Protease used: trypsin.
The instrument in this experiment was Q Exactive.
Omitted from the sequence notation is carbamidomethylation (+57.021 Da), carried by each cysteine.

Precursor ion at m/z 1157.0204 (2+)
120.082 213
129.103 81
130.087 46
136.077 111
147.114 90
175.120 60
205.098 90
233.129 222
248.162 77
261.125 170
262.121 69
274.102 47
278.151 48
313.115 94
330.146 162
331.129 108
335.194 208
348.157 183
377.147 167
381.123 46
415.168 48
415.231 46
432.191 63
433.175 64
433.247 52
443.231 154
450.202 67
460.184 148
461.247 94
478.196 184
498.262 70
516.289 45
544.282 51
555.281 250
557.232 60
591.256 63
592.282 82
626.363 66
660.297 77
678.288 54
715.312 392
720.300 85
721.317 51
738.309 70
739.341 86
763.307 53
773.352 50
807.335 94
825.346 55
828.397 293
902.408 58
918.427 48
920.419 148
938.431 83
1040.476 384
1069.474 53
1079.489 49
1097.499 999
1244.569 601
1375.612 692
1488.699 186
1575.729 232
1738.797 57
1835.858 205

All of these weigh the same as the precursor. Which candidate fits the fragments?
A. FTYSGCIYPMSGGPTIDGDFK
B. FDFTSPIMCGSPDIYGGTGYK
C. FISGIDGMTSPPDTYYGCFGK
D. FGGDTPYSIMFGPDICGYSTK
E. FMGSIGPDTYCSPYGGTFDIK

Option D, FGGDTPYSIMFGPDICGYSTK. Matching b and y ions: 1 for A, 1 for B, 1 for C, 24 for D and 3 for E.

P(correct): 0.99
Fragment matches: 120.082 Imm-F, 129.103 y1-H2O, 130.087 y1-NH3, 136.077 Imm-Y, 147.114 y1, 205.098 b2, 233.129 int PY-CO, 248.162 y2, 261.125 int PY, 262.121 b3, 330.146 int PYS-H2O, 331.129 int GGDT, 335.194 y3, 348.157 int PYS, 377.147 b4, 381.123 int CGY, 450.202 a5, 460.184 b5-H2O, 478.196 b5, 498.262 y4, 555.281 y5, 592.282 int PYSIM, 715.312 y6, 720.300 b7-H2O, 738.309 b7, 807.335 b8-H2O, 825.346 b8, 828.397 y7, 918.427 y16++, 920.419 b9-H2O, 938.431 b9, 1040.476 y9, 1069.474 b10, 1079.489 y10-H2O, 1097.499 y10, 1244.569 y11, 1375.612 y12, 1488.699 y13, 1575.729 y14, 1738.797 y15, 1835.858 y16